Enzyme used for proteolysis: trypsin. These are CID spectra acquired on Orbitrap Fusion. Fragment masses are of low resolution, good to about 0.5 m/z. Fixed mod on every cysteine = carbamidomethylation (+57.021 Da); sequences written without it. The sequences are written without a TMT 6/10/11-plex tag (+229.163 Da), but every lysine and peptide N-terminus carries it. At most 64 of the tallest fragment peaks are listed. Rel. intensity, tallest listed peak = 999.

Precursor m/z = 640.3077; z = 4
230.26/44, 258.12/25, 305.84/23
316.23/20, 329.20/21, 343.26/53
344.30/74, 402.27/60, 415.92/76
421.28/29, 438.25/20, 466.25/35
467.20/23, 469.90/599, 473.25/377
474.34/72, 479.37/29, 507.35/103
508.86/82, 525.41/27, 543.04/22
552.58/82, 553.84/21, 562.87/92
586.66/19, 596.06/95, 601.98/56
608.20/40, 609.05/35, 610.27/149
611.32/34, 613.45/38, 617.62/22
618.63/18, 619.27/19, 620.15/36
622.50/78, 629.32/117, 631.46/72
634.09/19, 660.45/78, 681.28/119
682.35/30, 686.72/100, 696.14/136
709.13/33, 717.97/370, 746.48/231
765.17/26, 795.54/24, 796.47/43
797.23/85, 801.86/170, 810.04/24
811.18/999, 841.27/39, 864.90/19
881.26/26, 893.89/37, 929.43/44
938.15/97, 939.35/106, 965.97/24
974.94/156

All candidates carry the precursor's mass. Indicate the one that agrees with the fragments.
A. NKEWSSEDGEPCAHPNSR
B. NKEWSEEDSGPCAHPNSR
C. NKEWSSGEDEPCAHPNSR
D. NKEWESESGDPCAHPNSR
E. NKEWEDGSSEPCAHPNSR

A (NKEWSSEDGEPCAHPNSR).

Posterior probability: 99%
Labelled peaks: 473.25 is y4, 610.27 is y5, 681.28 is y6, 841.27 is y7, 469.90 is y8²⁺, 562.87 is y10²⁺, 929.43 is y16²⁺, 344.30 is b1, 508.86 is b4²⁺, 552.58 is b5²⁺, 596.06 is b6²⁺, 717.97 is b8²⁺, 746.48 is b9²⁺, 811.18 is b10²⁺, 939.35 is b12²⁺, 974.94 is b13²⁺, 696.14 is b14³⁺, 801.86 is b10-H2O²⁺, 316.23 is a1, 474.34 is y4+i, 611.32 is y5+i, 682.35 is y6+i